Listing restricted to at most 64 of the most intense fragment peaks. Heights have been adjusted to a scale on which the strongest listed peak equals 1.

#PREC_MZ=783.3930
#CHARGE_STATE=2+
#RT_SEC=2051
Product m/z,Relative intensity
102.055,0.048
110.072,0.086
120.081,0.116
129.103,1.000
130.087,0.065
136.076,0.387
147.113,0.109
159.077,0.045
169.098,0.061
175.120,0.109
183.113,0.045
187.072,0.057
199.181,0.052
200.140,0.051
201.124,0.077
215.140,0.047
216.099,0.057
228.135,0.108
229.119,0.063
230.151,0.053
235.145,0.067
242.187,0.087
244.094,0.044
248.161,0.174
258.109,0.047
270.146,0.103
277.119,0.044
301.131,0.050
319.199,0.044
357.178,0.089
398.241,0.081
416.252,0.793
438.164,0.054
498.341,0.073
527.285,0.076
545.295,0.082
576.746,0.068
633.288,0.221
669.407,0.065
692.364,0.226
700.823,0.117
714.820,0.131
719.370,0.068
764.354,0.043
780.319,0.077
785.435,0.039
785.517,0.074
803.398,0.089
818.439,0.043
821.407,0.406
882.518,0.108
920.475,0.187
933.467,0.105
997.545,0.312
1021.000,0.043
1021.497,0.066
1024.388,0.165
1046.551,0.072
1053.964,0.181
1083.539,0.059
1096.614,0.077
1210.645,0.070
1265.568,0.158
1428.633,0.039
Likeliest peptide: LNEYLDVTQQASGK (0.90)
Elemental formula: C67H108N18O25; Matched intensity: 27%; Cleavages seen: 7 of 13; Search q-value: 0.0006; Observed mass: 1564.771 Da
Identified fragments: 102.055 [imm E], 129.103 [y1-H2O], 130.087 [y1-NH3], 136.076 [imm Y], 147.113 [y1], 200.140 [a2], 228.135 [b2], 357.178 [b3], 719.370 [y7], 818.439 [y8], 933.467 [y9], 1046.551 [y10]
Another precursor seems to contribute: IKYDRTEDEDYVEFEPATK, 3+, precursor 783.37. Ions: 242.187 [b2], 248.161 [y2], 319.199 [y3], 416.252 [y4], 545.295 [y5], 692.364 [y6], 821.407 [y7], 920.475 [y8], 1021.497 [b8], 1083.539 [y9], 1265.568 [b10], 1428.633 [b11]

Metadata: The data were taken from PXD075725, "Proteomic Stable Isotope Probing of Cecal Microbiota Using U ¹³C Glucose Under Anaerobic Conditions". Sample conditions: organism: mouse cecal microbiota; treatment: 100% U-13C glucose labelling; medium: deoxygenated M9 medium with 0.3 g/L sodium thioglycolate; setting: anaerobic incubation. Proteolytic enzyme: trypsin. Which instrument and fragmentation? Orbitrap Fusion Lumos and HCD.